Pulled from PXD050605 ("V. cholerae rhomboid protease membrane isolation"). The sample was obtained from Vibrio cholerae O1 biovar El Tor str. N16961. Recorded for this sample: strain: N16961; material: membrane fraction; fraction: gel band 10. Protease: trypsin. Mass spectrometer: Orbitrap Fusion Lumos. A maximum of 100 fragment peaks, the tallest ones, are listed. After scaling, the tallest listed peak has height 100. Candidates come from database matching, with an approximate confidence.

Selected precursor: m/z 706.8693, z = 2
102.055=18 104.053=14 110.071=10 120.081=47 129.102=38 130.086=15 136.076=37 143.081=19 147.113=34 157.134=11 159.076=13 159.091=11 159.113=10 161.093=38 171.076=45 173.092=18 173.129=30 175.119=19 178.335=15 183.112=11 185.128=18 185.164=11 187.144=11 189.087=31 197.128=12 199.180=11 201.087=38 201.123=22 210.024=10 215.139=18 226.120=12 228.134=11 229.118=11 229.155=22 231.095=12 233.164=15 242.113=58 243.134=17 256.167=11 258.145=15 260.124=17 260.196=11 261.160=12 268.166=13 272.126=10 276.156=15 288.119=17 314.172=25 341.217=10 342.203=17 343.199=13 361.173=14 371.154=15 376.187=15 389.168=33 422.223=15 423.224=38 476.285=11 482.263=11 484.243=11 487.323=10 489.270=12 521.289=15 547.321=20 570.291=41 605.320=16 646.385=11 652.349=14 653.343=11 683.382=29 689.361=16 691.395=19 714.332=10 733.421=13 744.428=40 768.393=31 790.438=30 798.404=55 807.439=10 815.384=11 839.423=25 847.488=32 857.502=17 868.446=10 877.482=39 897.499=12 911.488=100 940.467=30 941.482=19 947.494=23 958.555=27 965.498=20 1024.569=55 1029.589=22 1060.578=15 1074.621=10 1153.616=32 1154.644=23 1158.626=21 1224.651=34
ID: TSAEILDIFFEK
Conf.: secure, 99%
Theoretical neutral mass: 1411.7235 Da; Precursor mass error: +0.4 ppm; Matched intensity: 43%; Bonds covered: 10 of 11; Taxon: Vibrio cholerae; Residues whose order the peaks leave open: T1-S2
Labelled peaks:
147.11	y1
276.16	y2
423.22	y3
570.29	y4
683.38	y5
798.40	y6
911.49	y7
1024.57	y8
1153.62	y9
1224.65	y10
189.09	b2
260.12	b3
389.17	b4
129.10	y1-H2O
130.09	y1-NH3
258.15	y2-H2O
171.08	b2-H2O
242.11	b3-H2O
371.15	b4-H2O
484.24	b5-H2O
161.09	a2
361.17	a4
288.12	SAE internal
314.17	AEI internal
342.20	ILD internal
376.19	DIF internal
489.27	LDIF internal
102.06	immonium E
120.08	immonium F
Further peaks fit a co-eluting peptide: IAAEM[+15.9949]VDSM[+15.9949]MMSGSVSAITR (3+), giving y1 175.12, b2 185.13, b3 256.17, y5 547.32, y6 646.39, y7 733.42, y8 790.44